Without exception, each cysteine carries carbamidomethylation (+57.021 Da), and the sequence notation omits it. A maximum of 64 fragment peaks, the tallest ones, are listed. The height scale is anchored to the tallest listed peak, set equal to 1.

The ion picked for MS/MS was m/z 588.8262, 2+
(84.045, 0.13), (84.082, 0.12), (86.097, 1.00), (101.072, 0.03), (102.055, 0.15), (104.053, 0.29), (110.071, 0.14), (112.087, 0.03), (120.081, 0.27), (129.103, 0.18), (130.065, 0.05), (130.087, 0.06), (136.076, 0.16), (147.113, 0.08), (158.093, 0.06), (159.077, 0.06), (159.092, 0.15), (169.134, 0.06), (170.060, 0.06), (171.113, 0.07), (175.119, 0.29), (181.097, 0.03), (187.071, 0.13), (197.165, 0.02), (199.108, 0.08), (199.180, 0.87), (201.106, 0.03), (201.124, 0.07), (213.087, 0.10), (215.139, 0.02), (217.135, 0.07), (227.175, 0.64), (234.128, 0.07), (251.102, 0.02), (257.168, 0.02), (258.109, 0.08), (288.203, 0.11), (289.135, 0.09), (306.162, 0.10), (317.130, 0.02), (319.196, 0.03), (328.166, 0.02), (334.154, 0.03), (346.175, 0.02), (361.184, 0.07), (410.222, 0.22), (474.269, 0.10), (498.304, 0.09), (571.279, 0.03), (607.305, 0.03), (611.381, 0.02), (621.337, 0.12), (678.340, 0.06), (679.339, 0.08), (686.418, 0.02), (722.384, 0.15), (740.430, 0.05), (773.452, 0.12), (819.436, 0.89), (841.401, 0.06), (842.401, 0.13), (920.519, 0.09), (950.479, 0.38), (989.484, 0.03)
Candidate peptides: {"LIMPTFLGER": "firm"}
Formula: C54H89N13O14S; Error: +0.5 ppm; Intensity explained: 69%; Backbone bonds with an ion: 7 of 9; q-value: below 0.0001; Protein: Cytochrome P450 family protein (MXAN_3943, Q1D5F0); Precursor neutral mass: 1175.638 Da; Residues the ladder does not order: G8-E9
Peak labels: immonium E-H2O 84.05, immonium L/I 86.10, immonium E 102.06, immonium M 104.05, immonium R-NH3 112.09, immonium F 120.08, y1-NH3+ 158.09, internal GE-CO 159.08, internal LG 171.11, y1+ 175.12, internal PT-H2O 181.10, internal GE 187.07, internal PT 199.11, a2+ 199.18, b2+ 227.18, internal PTF-H2O 328.17, internal PTF 346.18, y3+ 361.18, y7++ 410.22, y4+ 474.27, y5+ 621.34, y6+ 722.38, y7+ 819.44, y8+ 950.48

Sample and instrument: Organism: Myxococcus xanthus DK 1622. Sample details: strain: DK1622 derivative. Digestion was done with trypsin. The instrument in this experiment was Q Exactive.